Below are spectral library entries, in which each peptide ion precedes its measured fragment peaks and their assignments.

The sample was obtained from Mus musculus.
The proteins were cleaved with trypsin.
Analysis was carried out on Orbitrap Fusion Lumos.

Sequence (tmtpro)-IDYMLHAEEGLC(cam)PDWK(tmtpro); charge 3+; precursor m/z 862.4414
1. 101.071 -- 3
2. 104.054 -- 5 M immonium
3. 110.072 -- 100 H immonium
4. 120.082 -- 7
5. 136.076 -- 9 Y immonium
6. 159.093 -- 6 W immonium
7. 173.151 -- 4
8. 175.120 -- 7
9. 185.093 -- 3
10. 197.129 -- 3
11. 209.104 -- 8 internal-HA
12. 223.157 -- 3 internal-LH-CO
13. 230.172 -- 18
14. 233.181 -- 3
15. 251.152 -- 5 internal-LH
16. 305.217 -- 15 tag ion
17. 320.137 -- 4 internal-HAE-H2O
18. 323.229 -- 8
19. 338.147 -- 5 internal-HAE
20. 373.120 -- 3 internal-C(cam)PD
21. 388.290 -- 6
22. 390.306 -- 5 a1
23. 418.302 -- 16 b1
24. 420.242 -- 6
25. 451.321 -- 39 y1
26. 517.369 -- 5
27. 525.294 -- 3
28. 530.283 -- 3 b6-H2O 2+
29. 533.328 -- 27 b2
30. 539.290 -- 24 b6 2+
31. 564.415 -- 3
32. 574.806 -- 15 b7 2+
33. 575.315 -- 4
34. 579.378 -- 3
35. 609.301 -- 3
36. 625.341 -- 4
37. 630.449 -- 5
38. 637.404 -- 29 y2
39. 639.335 -- 14 b8 2+
40. 668.397 -- 5 a3
41. 676.380 -- 4
42. 689.858 -- 5
43. 695.413 -- 5
44. 696.392 -- 35 b3
45. 703.861 -- 8 b9 2+
46. 706.412 -- 7
47. 723.350 -- 3 b10-H2O 2+
48. 732.366 -- 16 b10 2+
49. 752.434 -- 7 y3
50. 774.903 -- 3
51. 792.146 -- 3
52. 799.443 -- 8 a4
53. 826.434 -- 5
54. 827.433 -- 63 b4
55. 848.466 -- 3
56. 849.478 -- 38 y4
57. 894.476 -- 3
58. 912.521 -- 9 a5
59. 939.495 -- 3
60. 940.518 -- 64 b5
61. 1009.522 -- 6 y5
62. 1047.570 -- 3
63. 1077.586 -- 5 b6
64. 1569.926 -- 5
Match confidence: secure, 99%

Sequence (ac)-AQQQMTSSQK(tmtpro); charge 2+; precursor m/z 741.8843
1. 100.468 -- 24
2. 101.072 -- 84 Q immonium
3. 110.072 -- 28
4. 114.056 -- 77 b1
5. 149.047 -- 29
6. 230.172 -- 45
7. 239.116 -- 31
8. 240.101 -- 94
9. 242.116 -- 93 b2
10. 257.126 -- 68 internal-QQ
11. 259.141 -- 69
12. 351.132 -- 51
13. 368.156 -- 34
14. 399.976 -- 26
15. 451.323 -- 100 y1
16. 498.225 -- 28 b4
17. 579.380 -- 35 y2
18. 666.406 -- 50 y3
19. 753.447 -- 85 y4
20. 854.510 -- 48 y5
Match confidence: secure, 99%

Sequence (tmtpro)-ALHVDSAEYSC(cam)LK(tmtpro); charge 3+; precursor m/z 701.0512
1. 107.674 -- 7
2. 110.072 -- 100 H immonium
3. 110.080 -- 8
4. 120.875 -- 6
5. 136.076 -- 20 Y immonium
6. 175.121 -- 8
7. 230.171 -- 28
8. 305.215 -- 19 tag ion
9. 313.204 -- 8
10. 313.702 -- 53 b3 2+
11. 363.237 -- 25 b4 2+
12. 376.253 -- 27 b1
13. 388.291 -- 9
14. 406.263 -- 8
15. 418.303 -- 10
16. 420.752 -- 46 b5 2+
17. 451.322 -- 68 y1
18. 455.262 -- 31 b6-H2O 2+
19. 464.268 -- 24 b6 2+
20. 489.338 -- 83 b2
21. 490.781 -- 29 b7-H2O 2+
22. 550.821 -- 8
23. 564.308 -- 16 b8 2+
24. 564.409 -- 23 y2
25. 626.394 -- 34 b3
26. 648.450 -- 7
27. 724.444 -- 13 y3
28. 811.471 -- 20 y4
29. 1070.059 -- 8
30. 1245.695 -- 14
31. 1246.737 -- 17
32. 1453.086 -- 11
Match confidence: secure, 99%

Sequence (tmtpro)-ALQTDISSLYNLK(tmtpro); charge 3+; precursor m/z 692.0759
1. 100.639 -- 3
2. 101.072 -- 10 Q immonium
3. 104.053 -- 3
4. 110.072 -- 5
5. 119.050 -- 3
6. 120.081 -- 14
7. 136.076 -- 40 Y immonium
8. 167.083 -- 3
9. 173.130 -- 7 internal-IS-CO
10. 183.114 -- 5 internal-IS-H2O
11. 185.093 -- 4
12. 201.125 -- 9 internal-IS
13. 217.083 -- 8 internal-TD
14. 217.138 -- 3
15. 230.172 -- 13
16. 233.130 -- 5
17. 249.160 -- 3
18. 270.147 -- 6 internal-ISS-H2O
19. 272.126 -- 3
20. 278.114 -- 3 internal-YN
21. 288.159 -- 3 internal-ISS
22. 305.216 -- 12 tag ion
23. 309.203 -- 19
24. 350.722 -- 13
25. 359.726 -- 7
26. 376.252 -- 19 b1
27. 388.294 -- 4
28. 407.730 -- 3
29. 408.235 -- 14
30. 417.242 -- 7
31. 434.257 -- 11
32. 451.322 -- 51 y1
33. 465.248 -- 4
34. 473.782 -- 4
35. 489.339 -- 33 b2
36. 506.367 -- 7
37. 508.286 -- 4
38. 517.302 -- 3
39. 547.342 -- 16
40. 564.407 -- 22 y2
41. 581.360 -- 3
42. 617.396 -- 28 b3
43. 660.430 -- 19
44. 678.451 -- 21 y3
45. 689.414 -- 4
46. 711.399 -- 3
47. 718.446 -- 8 b4
48. 759.488 -- 3
49. 760.503 -- 4
50. 761.497 -- 4
51. 815.462 -- 4 b5-H2O
52. 824.481 -- 6 y4-NH3
53. 832.476 -- 3
54. 833.471 -- 100 b5
55. 841.509 -- 16 y4
56. 918.558 -- 4 a6
57. 931.540 -- 8
58. 946.556 -- 9 b6
59. 1015.579 -- 4 b7-H2O
60. 1033.592 -- 6 b7
61. 1084.596 -- 5
62. 1102.621 -- 16 b8-H2O
63. 1103.610 -- 6 b8-NH3
64. 1120.638 -- 6
Match confidence: secure, 99%